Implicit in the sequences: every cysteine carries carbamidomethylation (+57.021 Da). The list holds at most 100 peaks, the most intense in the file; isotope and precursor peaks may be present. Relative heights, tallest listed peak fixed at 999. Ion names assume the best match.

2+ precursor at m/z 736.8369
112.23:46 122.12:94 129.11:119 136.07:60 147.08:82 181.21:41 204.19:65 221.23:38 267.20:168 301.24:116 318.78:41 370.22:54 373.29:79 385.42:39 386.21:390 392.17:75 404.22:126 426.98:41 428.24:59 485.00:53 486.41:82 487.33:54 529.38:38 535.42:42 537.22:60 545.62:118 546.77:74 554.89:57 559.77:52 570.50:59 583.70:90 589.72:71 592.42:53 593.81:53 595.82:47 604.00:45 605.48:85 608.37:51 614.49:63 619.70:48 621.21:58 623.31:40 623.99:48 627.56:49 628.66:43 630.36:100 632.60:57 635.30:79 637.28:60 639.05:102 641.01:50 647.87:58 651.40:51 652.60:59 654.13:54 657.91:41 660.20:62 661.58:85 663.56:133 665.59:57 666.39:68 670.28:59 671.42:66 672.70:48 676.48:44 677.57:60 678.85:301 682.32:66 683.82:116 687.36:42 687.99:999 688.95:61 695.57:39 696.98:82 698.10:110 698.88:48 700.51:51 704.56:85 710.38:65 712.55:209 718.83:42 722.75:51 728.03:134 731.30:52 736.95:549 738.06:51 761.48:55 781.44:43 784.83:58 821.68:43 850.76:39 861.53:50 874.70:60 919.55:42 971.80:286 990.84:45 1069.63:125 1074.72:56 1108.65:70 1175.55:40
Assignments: y1 147.08 | y2 204.19 | y3 301.24 | y7 761.48 | y10 1069.63 | b2 267.20 | b3 404.22 | y1-H2O 129.11 | y4-H3PO4 370.22 | y7-H3PO4 663.56 | y9-H3PO4 874.70 | y10-H3PO4^2 486.41 | y11-H3PO4 1108.65 | b3-H2O 386.21 | b10-H3PO4 1074.72 | a7 781.44 | precursor-H3PO4^2 687.99 | precursor-H2O^2 728.03
Best hit: HEHPPNPPVS(ph)PGK 99%
Mods: phosphorylation on S10
Calculated monoisotopic mass: 1471.6609 Da
Precursor mass error: -1.1 ppm
Protein: Activating transcription factor 7-interacting protein 1 (ATF7IP, Q6VMQ6)

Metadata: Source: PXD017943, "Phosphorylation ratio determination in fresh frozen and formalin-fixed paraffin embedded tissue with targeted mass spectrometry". Material from Homo sapiens was analysed. Analysis was carried out on Orbitrap Fusion Lumos. Expect fragment mass errors of up to 0.5 m/z.